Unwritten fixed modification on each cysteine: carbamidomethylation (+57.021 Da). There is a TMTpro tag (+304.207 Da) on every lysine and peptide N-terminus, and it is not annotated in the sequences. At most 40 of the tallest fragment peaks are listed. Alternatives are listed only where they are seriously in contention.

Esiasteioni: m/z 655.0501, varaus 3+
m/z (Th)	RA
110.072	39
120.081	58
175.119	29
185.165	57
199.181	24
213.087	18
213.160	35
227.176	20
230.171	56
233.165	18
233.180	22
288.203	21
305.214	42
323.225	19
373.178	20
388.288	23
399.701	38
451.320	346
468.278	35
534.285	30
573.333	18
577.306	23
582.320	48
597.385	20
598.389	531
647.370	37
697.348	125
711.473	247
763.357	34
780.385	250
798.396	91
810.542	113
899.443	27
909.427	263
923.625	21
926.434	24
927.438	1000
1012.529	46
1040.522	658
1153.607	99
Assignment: YNDTELIVLFK
Conf.: very strong
Modified residues: only the fixed ones
Molecular formula: C80[13C]14H149N15[15N]4O25
Calculated mass: 1962.1323 Da
Backbone bonds with an ion: 10 of 10
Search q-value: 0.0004
Taxon: Python bivittatus
Precursor neutral mass: 1962.128 Da
Matched peaks: 451.320 [y1+]; 598.389 [y2+]; 711.473 [y3+]; 810.542 [y4+]; 923.625 [y5+]; 468.278 [b1+]; 582.320 [b2+]; 697.348 [b3+]; 798.396 [b4+]; 927.438 [b5+]; 1040.522 [b6+]; 1153.607 [b7+]; 780.385 [b4-H2O+]; 909.427 [b5-H2O+]; 899.443 [a5+]; 1012.529 [a6+]; 185.165 [IV-CO internal]; 199.181 [LI-CO internal]; 213.160 [IV internal]; 227.176 [LI internal]; 120.081 [imm F]; 305.214 [tag ion]

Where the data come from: Organism of origin: Python bivittatus. Experimental condition: material: heart ventricle tissue; mixed: pooled feeding timepoints (TMT multiplex). The digestion used trypsin. The instrument in this experiment was Q Exactive HF-X. Charge deconvolution was applied to those fragments whose charge was readable.